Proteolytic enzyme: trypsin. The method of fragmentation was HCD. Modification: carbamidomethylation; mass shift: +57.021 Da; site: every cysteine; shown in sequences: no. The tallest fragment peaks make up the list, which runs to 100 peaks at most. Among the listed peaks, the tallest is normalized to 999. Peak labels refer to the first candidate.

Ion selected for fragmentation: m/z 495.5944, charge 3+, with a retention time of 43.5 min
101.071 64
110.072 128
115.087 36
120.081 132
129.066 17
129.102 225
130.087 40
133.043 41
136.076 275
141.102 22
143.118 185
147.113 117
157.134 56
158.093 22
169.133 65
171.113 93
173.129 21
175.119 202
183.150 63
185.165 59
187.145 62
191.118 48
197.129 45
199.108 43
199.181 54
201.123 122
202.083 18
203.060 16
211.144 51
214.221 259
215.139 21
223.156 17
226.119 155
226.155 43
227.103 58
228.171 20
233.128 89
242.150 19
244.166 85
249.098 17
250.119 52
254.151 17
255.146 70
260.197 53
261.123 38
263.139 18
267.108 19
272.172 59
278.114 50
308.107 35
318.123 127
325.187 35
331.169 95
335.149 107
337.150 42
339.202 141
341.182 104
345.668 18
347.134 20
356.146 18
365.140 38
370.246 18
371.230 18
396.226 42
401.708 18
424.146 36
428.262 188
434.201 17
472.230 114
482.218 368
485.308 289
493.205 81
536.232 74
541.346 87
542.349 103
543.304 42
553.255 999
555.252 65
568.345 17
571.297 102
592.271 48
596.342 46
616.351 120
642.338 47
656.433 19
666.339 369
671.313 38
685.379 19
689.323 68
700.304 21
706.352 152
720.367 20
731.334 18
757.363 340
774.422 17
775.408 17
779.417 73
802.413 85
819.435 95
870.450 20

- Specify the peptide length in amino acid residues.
  12 amino acid residues.

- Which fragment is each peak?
  175.119 y1 +R
335.149 y2 +C
482.218 y3 +F
553.255 y4 +A
666.339 y5 +L
779.417 y6 +L
228.171 b2 +VK
706.352 b6
819.435 b7 +L
158.093 y1-NH3
318.123 y2-NH3
536.232 y4-NH3
211.144 b2-NH3
325.187 b3-NH3
689.323 b6-NH3
802.413 b7-NH3
401.708 b7-NH3++
120.081 imm F
133.043 imm C(cam)
136.076 imm Y

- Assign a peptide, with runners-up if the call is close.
  VKNYSNLLAFCR
Probability correct: 98%
Other contenders: none close
Probably co-isolated: RWEVADLQPQLK/3 at m/z 494.94, with y1 147.113, y2 260.197, b3 472.230, y4 485.308, b4 571.297, b5 642.338, b6 757.363, b7 870.450